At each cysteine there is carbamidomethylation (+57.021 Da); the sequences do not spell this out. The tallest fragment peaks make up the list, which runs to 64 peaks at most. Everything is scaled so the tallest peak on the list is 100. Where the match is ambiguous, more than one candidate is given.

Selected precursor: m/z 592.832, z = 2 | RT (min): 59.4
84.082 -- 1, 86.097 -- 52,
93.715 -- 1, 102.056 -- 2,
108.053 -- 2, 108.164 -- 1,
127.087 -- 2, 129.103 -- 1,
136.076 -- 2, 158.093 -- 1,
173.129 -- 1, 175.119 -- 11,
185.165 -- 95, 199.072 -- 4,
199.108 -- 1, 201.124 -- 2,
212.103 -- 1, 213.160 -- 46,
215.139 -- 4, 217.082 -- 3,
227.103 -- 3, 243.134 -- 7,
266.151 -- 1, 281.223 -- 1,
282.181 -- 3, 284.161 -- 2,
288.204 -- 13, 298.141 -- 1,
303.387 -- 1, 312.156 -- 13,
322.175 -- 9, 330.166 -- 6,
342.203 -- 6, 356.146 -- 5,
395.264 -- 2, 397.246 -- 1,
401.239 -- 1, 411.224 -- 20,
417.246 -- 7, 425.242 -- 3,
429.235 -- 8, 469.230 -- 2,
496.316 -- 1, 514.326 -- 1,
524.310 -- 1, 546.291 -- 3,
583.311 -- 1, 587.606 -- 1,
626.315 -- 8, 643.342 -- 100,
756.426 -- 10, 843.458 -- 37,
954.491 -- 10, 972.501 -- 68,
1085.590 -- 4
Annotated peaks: y1 +R = 175.119, y2 +L = 288.204, y3 +E = 417.246, y4 +E = 546.291, y5 +P = 643.342, y5++ = 322.175, y6 +I = 756.426, y7 +S = 843.458, y8 +E = 972.501, y9 +L = 1085.590, b2 +VL = 213.160, b3 +E = 342.203, b4 +S = 429.235, y1-NH3 = 158.093, y5-NH3 = 626.315, y8-H2O = 954.491, b4-H2O = 411.224, b5-H2O = 524.310, a2 = 185.165, a4 = 401.239, internal SI-CO = 173.129, internal ES-H2O = 199.072, internal PE-CO = 199.108, internal SI = 201.124, internal LE-CO = 215.139, internal ES = 217.082, internal PE = 227.103, internal LE = 243.134, internal LES-H2O = 312.156, internal LES = 330.166, internal PEE = 356.146, internal IPEE = 469.230, immonium L/I = 86.097, immonium E = 102.056
Top hit: VLESIPEELR 0.50; or VIESIPEELR 0.50
The I/L forms fit the peaks equally well.
Measured neutral mass: 1183.649 Da

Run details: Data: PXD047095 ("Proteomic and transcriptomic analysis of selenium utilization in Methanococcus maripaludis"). Organism(s): Methanococcus maripaludis. Experimental condition: strain: JJ (DSM 2067); genome: CP026606; material: cells; medium: McSe medium. Proteolysis was carried out with trypsin. Measured on Q Exactive (HCD).